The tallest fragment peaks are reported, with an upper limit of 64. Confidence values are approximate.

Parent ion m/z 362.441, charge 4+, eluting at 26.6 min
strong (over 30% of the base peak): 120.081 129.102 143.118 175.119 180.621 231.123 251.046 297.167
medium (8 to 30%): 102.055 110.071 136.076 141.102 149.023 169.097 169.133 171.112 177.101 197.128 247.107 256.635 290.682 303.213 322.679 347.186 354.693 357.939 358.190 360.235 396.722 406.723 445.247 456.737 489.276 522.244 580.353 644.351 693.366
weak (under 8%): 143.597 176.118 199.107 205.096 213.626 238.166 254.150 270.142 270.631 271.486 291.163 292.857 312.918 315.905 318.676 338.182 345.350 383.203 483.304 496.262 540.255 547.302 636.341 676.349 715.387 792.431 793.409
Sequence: EYKHPVGFEGKR
Posterior probability: 0.99
Formula: C66H99N19O18 | Intensity explained: 49% | Backbone bonds with an ion: 8 of 11 | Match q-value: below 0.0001 | Protein match: Dimethylaniline monooxygenase [N-oxide-forming] 2 (Fmo2, Q8K2I3) | Position in protein: 175-186 | Species: Mus musculus | Order not shown by the fragments: E1-H4
Marked peaks: a1 = 102.06; imm H = 110.07; imm F = 120.08; imm Y = 136.08; y2-NH3++ = 143.60; int. PV-CO = 169.13; y1 = 175.12; int. GF-CO = 177.10; y3++ = 180.62; int. PV = 197.13; int. GF = 205.10; int. PVG = 254.15; b4-H2O++ = 270.63; y8+++ = 297.17; y2 = 303.21; y5++ = 318.68; y6-H2O++ = 338.18; y6++ = 347.19; parent-H2O++++ = 357.94; parent-H2O++++ iso1 = 358.19; y3 = 360.24; y7++ = 396.72; y8++ = 445.25; y4 = 489.28; b4-H2O = 540.26; y5 = 636.34; y6 = 693.37; y7 = 792.43

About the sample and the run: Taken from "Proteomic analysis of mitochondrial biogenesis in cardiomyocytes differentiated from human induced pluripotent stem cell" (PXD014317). The study's record names Homo sapiens and Mus musculus. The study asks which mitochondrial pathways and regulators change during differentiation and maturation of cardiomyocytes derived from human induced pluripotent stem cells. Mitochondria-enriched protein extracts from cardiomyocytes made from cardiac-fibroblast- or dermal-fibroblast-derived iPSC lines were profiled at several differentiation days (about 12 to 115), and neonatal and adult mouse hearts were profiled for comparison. Sample details: material: heart; time: adult (90 days); extract: mitochondria-enriched protein extract. For digestion, trypsin was used. Measured on Q Exactive.